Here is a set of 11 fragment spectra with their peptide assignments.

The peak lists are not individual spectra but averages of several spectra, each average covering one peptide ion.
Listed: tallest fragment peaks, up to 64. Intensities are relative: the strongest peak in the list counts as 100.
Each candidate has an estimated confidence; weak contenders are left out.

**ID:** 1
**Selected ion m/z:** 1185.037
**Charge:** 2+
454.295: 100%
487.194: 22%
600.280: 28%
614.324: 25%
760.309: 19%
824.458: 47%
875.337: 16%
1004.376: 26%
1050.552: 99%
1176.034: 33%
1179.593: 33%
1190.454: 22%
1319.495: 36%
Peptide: EIDELC(cam)DEWEPEPLC(cam)PPIK
Confidence: high
Lower-ranked matches: none
Matched peaks:
ion	m/z
y4	454.295
b4	487.194
b5	600.280
y5	614.324
b6	760.309
y7	824.458
b7	875.337
b8	1004.376
y9	1050.552
y10	1179.593
b9	1190.454
b10	1319.495

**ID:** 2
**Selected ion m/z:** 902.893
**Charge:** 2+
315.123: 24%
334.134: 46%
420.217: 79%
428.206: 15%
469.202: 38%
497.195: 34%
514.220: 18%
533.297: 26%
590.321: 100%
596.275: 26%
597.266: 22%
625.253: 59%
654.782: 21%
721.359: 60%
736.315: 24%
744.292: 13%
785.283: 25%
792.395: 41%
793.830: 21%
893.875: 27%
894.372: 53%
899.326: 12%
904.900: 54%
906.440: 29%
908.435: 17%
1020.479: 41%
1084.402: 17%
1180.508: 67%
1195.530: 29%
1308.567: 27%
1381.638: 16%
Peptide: FADYQC(cam)NNAMGLWSK
Confidence: high
Lower-ranked matches: none
Matched peaks:
ion	m/z
b3	334.134
y3	420.217
a4	469.202
b4	497.195
y4	533.297
y5	590.321
a5	597.266
b5	625.253
y11^2	654.782
y6	721.359
y12^2	736.315
b6	785.283
y7	792.395
y13^2	793.830
precursor-H2O^2	893.875
precursor-NH3^2	894.372
b7	899.326
y8	906.440
y9	1020.479
b9	1084.402
y10	1180.508
y11	1308.567

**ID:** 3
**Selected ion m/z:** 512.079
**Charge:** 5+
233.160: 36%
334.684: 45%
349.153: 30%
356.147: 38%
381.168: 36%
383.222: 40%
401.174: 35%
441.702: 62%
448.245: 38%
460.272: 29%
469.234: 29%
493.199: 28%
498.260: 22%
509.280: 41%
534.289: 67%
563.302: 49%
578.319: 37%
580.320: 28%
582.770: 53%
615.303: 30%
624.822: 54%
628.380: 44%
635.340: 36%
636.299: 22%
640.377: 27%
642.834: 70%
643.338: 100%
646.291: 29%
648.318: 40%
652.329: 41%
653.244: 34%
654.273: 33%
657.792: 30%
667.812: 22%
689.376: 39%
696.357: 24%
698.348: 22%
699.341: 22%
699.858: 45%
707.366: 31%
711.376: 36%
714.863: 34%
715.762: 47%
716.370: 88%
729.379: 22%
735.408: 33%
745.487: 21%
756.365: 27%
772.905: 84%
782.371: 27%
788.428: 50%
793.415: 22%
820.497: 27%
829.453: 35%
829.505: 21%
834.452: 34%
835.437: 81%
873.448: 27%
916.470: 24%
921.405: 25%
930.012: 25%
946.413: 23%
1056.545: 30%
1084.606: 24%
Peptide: GQLSAQNTVILFEALHTVAAHAHK
Confidence: fairly high
Lower-ranked matches: none
Matched peaks:
ion	m/z
internal-SAQN	401.174
y10-NH3^2	534.289
y5	563.302
y11^2	578.319
y12^2	642.834
y12^2 M+1	643.338
b7	699.341
y13-H2O^2	707.366
y13^2	716.370
y14^2	772.905
b8-H2O	782.371
y15^2	829.453
y8	834.452
y10	1084.606

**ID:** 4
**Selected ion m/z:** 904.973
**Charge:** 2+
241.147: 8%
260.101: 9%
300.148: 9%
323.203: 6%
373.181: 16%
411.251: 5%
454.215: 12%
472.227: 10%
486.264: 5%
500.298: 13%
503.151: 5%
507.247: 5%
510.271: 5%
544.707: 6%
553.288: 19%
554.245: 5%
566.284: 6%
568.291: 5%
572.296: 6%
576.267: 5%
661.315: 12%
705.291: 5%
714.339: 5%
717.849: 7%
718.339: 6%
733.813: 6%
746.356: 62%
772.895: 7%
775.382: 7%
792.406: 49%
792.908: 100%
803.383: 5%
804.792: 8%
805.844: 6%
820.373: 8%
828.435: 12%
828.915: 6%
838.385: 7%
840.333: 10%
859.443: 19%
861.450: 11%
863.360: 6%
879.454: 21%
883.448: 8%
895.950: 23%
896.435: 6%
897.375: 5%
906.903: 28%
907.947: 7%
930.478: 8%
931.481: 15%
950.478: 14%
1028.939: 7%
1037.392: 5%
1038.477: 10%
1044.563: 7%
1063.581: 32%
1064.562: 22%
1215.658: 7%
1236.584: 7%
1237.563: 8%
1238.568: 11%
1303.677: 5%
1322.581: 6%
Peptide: GPAPPSSTALALPGTQDTK
Confidence: fairly high
Lower-ranked matches: none
Matched peaks:
ion	m/z
b6	507.247
b7-H2O	576.267
y7	746.356
y16^2	792.406
y8	859.443
b10-H2O	861.450
b10	879.454
precursor-H2O^2	895.950
precursor-NH3^2	896.435
y9	930.478
b11	950.478
b12	1063.581
y12	1215.658

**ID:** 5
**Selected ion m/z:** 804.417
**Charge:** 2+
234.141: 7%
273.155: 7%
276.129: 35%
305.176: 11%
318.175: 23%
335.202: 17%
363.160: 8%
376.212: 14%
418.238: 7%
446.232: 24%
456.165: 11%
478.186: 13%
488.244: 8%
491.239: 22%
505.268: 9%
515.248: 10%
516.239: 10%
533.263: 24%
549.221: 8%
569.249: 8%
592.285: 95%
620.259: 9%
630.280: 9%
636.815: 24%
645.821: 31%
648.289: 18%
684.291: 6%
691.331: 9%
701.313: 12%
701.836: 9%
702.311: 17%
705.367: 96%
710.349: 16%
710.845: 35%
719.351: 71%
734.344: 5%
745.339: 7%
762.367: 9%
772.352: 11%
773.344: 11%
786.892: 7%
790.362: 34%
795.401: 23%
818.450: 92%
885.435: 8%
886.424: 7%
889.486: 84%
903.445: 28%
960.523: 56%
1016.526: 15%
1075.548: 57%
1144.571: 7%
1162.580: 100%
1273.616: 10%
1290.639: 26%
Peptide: GLFQSDAALITDAASK
Confidence: high
Lower-ranked matches: none
Matched peaks:
ion	m/z
y2	234.141
internal-FQ	276.129
y3	305.176
b3	318.175
internal-FQS	363.160
y4	376.212
a4	418.238
b4	446.232
internal-FQSD	478.186
y5	491.239
a5	505.268
b5-H2O	515.248
b5-NH3	516.239
b5	533.263
y6	592.285
b6-H2O	630.280
y13-H2O^2	636.815
y13^2	645.821
b6	648.289
b7-H2O	701.313
y7	705.367
y14-H2O^2	710.349
y14-NH3^2	710.845
a8	762.367
b8-H2O	772.352
b8-H2O M+1	773.344
b8	790.362
precursor-H2O^2	795.401
y8	818.450
b9-H2O	885.435
b9-NH3	886.424
y9	889.486
b9	903.445
y10	960.523
b10	1016.526
y11	1075.548
y12-H2O	1144.571
y12	1162.580
y13-NH3	1273.616
y13	1290.639

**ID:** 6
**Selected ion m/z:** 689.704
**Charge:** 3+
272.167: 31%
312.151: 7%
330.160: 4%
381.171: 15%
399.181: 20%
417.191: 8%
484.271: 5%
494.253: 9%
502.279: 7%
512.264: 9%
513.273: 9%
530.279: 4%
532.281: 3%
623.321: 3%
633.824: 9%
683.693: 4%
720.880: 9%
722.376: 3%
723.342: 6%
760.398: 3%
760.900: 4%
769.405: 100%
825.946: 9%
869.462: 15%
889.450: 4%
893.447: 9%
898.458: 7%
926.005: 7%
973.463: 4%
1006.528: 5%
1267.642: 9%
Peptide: ESLSLPPVHTLGLGAAHDPR
Confidence: fairly high
Lower-ranked matches: none
Matched peaks:
ion	m/z
y2	272.167
b3-H2O	312.151
b3	330.160
b4-H2O	399.181
b4	417.191
a5	502.279
b5-H2O	512.264
b5	530.279
internal-PPVHT	532.281
precursor-H2O^3	683.693
y14^2	720.880
y7	723.342
y15-H2O^2	760.398
y15-NH3^2	760.900
y15^2	769.405
y16^2	825.946
y17^2	869.462
b18-H2O^2	889.450
y9	893.447
b18^2	898.458
y18^2	926.005
y10	1006.528

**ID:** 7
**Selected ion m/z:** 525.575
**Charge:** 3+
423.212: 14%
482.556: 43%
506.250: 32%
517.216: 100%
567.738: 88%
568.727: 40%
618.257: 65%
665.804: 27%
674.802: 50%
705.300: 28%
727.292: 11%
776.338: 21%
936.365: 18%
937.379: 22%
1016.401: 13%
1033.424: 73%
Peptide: EPLTTPC(cam)AHNFC(cam)K
Confidence: high
Lower-ranked matches: none
Matched peaks:
ion	m/z
b4-H2O	423.212
y12^3	482.556
y8^2	517.216
y9^2	567.738
y10^2	618.257
y11-H2O^2	665.804
y11^2	674.802
y5	705.300
internal-PC(cam)AHNF	727.292
y6	776.338
y7	936.365
y8-NH3	1016.401
y8	1033.424

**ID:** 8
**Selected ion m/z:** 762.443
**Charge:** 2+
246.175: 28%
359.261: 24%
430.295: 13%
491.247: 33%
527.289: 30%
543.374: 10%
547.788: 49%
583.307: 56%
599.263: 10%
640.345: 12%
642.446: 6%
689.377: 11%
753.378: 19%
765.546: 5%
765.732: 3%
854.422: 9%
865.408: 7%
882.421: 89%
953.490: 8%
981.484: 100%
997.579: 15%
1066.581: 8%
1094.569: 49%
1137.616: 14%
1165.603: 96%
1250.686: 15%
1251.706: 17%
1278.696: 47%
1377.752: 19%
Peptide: (ac)-GALSRPEEVLALVK
Confidence: high
Lower-ranked matches: none
Matched peaks:
ion	m/z
y2	246.175
y3	359.261
y4	430.295
b9^2	491.247
b5	527.289
y5	543.374
b10^2	547.788
b11^2	583.307
y6	642.446
b13^2	689.377
b7	753.378
a8	854.422
b8	882.421
a9	953.490
b9	981.484
y9	997.579
a10	1066.581
b10	1094.569
a11	1137.616
b11	1165.603
a12	1250.686
a12 M+1	1251.706
b12	1278.696
b13	1377.752

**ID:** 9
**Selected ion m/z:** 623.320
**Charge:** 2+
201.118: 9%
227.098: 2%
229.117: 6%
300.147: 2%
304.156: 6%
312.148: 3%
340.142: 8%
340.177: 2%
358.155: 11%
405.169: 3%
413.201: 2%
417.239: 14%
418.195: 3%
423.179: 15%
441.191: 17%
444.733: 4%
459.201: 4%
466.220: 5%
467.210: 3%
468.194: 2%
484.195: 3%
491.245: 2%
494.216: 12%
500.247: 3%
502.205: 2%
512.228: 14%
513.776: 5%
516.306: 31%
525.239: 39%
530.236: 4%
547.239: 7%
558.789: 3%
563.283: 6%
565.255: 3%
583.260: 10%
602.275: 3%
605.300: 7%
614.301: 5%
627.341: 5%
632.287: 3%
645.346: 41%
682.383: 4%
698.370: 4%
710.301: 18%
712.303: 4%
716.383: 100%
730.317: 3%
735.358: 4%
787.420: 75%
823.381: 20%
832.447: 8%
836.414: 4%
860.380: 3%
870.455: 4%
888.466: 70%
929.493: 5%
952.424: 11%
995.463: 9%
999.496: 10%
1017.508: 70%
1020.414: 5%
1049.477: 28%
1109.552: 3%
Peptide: EVETAAEVLER
Confidence: high
Lower-ranked matches: none
Matched peaks:
ion	m/z
a2	201.118
b2	229.117
internal-AEV	300.147
y2	304.156
b3-H2O	340.142
b3	358.155
y3	417.239
b4-H2O	441.191
y8^2	444.733
b4	459.201
y9-H2O^2	500.247
b5-H2O	512.228
y4	516.306
b5	530.236
y10^2	558.789
b6-H2O	583.260
precursor-H2O^2	614.301
y5-H2O	627.341
y5	645.346
y6-H2O	698.370
b7-H2O	712.303
y6	716.383
b7	730.317
y7	787.420
y8-H2O	870.455
y8	888.466
y9-H2O	999.496
y9	1017.508

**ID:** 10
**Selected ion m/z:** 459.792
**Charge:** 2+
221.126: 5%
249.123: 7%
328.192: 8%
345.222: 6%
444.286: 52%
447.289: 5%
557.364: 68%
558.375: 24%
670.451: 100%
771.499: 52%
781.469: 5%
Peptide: FTLLVVAR
Confidence: high
Lower-ranked matches: none
Matched peaks:
ion	m/z
a2	221.126
b2	249.123
y3-NH3	328.192
y3	345.222
y4	444.286
y5	557.364
y5 M+1	558.375
y6	670.451
y7	771.499

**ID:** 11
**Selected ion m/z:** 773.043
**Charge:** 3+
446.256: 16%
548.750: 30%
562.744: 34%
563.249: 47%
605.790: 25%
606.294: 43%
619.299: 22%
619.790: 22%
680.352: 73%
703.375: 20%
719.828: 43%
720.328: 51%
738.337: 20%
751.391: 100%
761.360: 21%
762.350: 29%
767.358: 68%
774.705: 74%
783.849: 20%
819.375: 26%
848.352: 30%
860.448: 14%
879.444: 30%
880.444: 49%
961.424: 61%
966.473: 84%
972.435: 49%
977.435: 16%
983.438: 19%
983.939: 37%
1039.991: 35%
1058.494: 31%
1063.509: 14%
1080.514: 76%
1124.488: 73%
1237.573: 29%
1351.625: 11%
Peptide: FN(deam)GVYHEIYINSQASFGELK
Confidence: fairly high
Lower-ranked matches: none
Matched peaks:
ion	m/z
y4	446.256
b9^2	562.744
b9^2 M+1	563.249
b10^2	619.299
b10^2 M+1	619.790
y6	680.352
b12^2	719.828
b12^2 M+1	720.328
y7	751.391
precursor-NH3^3	767.358
b13^2	783.849
b14^2	819.375
b7	848.352
y8	879.444
b8	961.424
y9	966.473
y10-NH3	1063.509
y10	1080.514
b9	1124.488
b10	1237.573
b11	1351.625

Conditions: Source species: Zea mays. Fragmentation type: CID.